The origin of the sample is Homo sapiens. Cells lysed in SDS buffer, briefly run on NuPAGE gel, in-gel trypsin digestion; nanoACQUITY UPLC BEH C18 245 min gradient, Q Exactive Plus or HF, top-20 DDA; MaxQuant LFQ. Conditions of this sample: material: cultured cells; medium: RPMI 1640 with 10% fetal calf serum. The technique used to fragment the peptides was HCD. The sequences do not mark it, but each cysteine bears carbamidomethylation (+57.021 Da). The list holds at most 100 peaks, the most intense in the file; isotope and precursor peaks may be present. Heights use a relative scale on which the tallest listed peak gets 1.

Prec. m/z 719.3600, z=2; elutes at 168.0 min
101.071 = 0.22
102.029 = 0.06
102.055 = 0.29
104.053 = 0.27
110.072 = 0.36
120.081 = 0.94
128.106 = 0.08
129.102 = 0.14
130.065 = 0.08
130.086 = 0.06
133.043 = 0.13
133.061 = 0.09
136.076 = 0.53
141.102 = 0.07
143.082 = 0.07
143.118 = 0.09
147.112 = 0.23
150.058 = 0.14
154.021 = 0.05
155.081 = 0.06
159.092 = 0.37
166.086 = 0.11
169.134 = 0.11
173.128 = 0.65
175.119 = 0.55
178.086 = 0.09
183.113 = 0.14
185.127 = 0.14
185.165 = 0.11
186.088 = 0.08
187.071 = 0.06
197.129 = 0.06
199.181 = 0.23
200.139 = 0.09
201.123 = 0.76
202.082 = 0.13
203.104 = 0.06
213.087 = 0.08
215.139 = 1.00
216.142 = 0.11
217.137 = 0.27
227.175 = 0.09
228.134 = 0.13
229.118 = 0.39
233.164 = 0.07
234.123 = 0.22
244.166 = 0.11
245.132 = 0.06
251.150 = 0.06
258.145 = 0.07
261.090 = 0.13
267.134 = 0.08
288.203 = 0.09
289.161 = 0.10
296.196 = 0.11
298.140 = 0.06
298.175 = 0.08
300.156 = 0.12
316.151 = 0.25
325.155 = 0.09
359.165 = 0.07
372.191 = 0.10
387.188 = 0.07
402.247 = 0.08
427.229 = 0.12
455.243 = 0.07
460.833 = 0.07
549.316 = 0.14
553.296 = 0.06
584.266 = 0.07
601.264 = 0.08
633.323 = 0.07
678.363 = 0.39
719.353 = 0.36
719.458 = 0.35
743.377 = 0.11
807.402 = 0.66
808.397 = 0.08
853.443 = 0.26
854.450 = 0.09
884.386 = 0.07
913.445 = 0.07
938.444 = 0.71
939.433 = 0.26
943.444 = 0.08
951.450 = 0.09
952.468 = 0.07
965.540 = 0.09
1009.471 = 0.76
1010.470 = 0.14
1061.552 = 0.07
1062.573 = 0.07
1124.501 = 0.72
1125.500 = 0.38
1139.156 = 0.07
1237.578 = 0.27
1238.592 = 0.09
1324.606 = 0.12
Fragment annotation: y1 = 175.119, y2 = 289.161, y3 = 402.247, y4 = 549.316, y5 = 678.363, y6 = 807.402, y7 = 938.444, y8 = 1009.471, y9 = 1124.501, y10 = 1237.578, y11 = 1324.606, b2 = 201.123, b2-H2O = 183.113, b3-H2O = 296.196, a2 = 173.128, parent 2+ = 719.353, internal-DA = 187.071, internal-LN-CO = 200.139, internal-LN = 228.134, internal-LD = 229.118, internal-ME = 261.090, internal-SLD-H2O = 298.140, internal-LDA = 300.156, internal-SLD = 316.151, internal-SLDA = 387.188, Imm-E = 102.055, Imm-M = 104.053, Imm-F = 120.081, y8 iso1 = 1010.470, y9 iso1 = 1125.500, y10 iso1 = 1238.592
Best match: LSLDAMEEFLNR (prob. 99%)
Molecular formula: C62H100N16O21S
Precursor error: +5.9 ppm
Bond coverage: 11 of 11
Precursor neutral mass: 1436.705 Da